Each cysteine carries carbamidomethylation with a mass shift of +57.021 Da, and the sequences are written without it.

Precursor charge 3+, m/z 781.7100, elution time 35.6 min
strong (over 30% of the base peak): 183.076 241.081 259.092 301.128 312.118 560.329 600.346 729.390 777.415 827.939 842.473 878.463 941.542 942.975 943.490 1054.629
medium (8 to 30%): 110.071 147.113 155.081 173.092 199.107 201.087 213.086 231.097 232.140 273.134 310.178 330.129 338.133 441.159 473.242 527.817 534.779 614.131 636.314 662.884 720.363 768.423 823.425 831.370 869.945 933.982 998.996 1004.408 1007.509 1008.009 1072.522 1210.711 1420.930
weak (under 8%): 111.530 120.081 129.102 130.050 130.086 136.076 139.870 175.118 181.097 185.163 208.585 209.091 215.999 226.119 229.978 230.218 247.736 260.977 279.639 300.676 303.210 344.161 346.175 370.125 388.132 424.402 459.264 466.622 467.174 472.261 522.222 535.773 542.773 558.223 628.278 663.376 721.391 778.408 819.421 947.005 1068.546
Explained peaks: {"y_5": 600.346, "y_5++": 300.676, "y_6 +E": 729.390, "y_7 +L": 842.473, "y_8 +V": 941.542, "y_9 +L": 1054.629, "y_9++": 527.817, "y_11 +GV": 1210.711, "y_12++ +N": 662.884, "y_14++ +ND": 777.415, "y_15++ +T": 827.939, "y_16++ +T": 878.463, "y_18++ +EE": 1007.509, "b_2 +EA": 201.087, "b_3 +E": 330.129, "y_1-H2O": 130.050, "y_15-NH3++": 819.421, "y_16-NH3++": 869.945, "y_17-H2O++": 933.982, "y_18-NH3++": 998.996, "b_2-H2O": 183.076, "b_3-H2O": 312.118, "b_4-H2O": 441.159, "a_2": 173.092, "internal ET-H2O": 213.086, "internal ET": 231.097, "internal EE-H2O": 241.081, "internal EE": 259.092, "internal EEE-H2O": 370.125, "internal EEE": 388.132}
Best match: EAEEETTNDNGVLVLEPARKE [90%]
Monoisotopic mass: 2342.1238 Da | Matched intensity: 58% | Source protein: Cell surface glycoprotein MUC18 (MCAM, P43121) | Position in protein: 293-313 | Species: Homo sapiens | Measured neutral mass: 2342.108 Da | Order not shown by the fragments: E1-A2, N8-D9, G11-V12, P17-E21

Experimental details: Biological source: Homo sapiens. Fragmented using HCD.